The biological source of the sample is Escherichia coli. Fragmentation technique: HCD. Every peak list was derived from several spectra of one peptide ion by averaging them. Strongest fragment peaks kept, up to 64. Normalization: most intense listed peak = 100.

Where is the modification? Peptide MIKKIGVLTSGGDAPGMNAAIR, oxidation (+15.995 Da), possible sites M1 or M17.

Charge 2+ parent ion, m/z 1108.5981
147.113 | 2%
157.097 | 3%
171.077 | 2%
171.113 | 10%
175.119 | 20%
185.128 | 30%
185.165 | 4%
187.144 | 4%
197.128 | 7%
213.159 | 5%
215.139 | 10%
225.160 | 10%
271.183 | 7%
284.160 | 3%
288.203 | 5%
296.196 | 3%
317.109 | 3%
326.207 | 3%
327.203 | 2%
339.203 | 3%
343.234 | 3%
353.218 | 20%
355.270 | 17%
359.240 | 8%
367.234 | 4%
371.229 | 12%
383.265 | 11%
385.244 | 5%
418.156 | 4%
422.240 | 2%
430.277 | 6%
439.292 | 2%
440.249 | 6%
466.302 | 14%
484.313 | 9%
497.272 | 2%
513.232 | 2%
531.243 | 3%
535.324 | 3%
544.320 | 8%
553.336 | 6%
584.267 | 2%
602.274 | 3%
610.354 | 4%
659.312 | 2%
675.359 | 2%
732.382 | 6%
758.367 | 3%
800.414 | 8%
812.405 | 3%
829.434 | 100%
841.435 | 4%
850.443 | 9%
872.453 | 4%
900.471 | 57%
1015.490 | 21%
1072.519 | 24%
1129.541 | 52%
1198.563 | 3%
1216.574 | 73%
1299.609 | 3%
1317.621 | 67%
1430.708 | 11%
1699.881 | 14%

The position is M1, as in M(ox)IKKIGVLTSGGDAPGMNAAIR. When tested against y8 at 829.434, y13 at 1216.574 and y14 at 1317.621, the placement at M1 holds and the placement at M17 does not.

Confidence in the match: 0.99
Ions assigned:
157.10 → GV internal
171.11 → IG internal
175.12 → y1
185.13 → AI internal
185.17 → VL-CO internal
187.14 → LT-CO internal
197.13 → b2-CH4SO
213.16 → VL internal
215.14 → LT internal
288.20 → y2
317.11 → SGGD internal
359.24 → y3
371.23 → GVLT internal
383.27 → IGVL internal
430.28 → y4
544.32 → y5
659.31 → y14++
675.36 → y6
732.38 → y7
812.41 → y8-NH3
829.43 → y8
841.44 → y18-H2O++
850.44 → y18++
900.47 → y9
1015.49 → y10
1072.52 → y11
1129.54 → y12
1198.56 → y13-H2O
1216.57 → y13
1299.61 → y14-H2O
1317.62 → y14
1430.71 → y15
1699.88 → y18